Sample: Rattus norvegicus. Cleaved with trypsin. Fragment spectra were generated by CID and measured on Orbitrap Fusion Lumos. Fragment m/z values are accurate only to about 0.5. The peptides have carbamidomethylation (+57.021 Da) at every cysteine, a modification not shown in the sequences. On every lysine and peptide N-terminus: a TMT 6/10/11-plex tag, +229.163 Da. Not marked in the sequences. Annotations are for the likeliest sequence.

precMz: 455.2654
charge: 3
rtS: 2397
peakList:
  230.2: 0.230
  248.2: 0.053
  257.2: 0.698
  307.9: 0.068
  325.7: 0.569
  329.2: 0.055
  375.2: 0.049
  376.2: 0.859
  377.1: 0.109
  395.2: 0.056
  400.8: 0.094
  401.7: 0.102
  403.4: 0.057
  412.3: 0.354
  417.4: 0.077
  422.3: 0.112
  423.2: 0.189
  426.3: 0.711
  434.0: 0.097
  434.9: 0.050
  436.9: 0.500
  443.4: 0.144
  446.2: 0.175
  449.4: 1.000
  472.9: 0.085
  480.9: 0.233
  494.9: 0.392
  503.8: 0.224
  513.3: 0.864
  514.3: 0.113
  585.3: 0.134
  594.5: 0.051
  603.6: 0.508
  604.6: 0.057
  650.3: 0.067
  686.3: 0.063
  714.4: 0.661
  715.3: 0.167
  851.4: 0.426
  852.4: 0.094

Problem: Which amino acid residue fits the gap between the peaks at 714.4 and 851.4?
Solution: Spacing 137.0 -> histidine (H), residue mass 137.1.

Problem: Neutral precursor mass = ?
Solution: The neutral mass is 1362.774 Da, from (m/z − 1.00728) × 3.

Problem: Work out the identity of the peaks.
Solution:
- parent-H2O+++, 449.4
- y_2, 513.3
- y_1, 376.2
- b_5++, 426.3
- y_2++, 257.2
- b_4, 714.4
- y_3++, 325.7
- b_5, 851.4
- b_6++, 494.9
- b_4 M+1, 715.3
- b_3, 585.3
- y_2 M+1, 514.3
- y_1 M+1, 377.1
- b_5 M+1, 852.4
- b_5-H2O++, 417.4
- y_3, 650.3
- b_1, 329.2

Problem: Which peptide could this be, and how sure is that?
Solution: VQQEHHK
Assignment confidence: confident, 99%
Other candidates: nothing close

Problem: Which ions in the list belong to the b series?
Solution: b1, b3, b4, b5 and b6.

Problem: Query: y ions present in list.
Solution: y1, y2 and y3.

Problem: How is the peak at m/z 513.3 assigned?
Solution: Ion: y_2. m/z: 513.3. Corresponds to the last 2 residues (HK), charge 1+.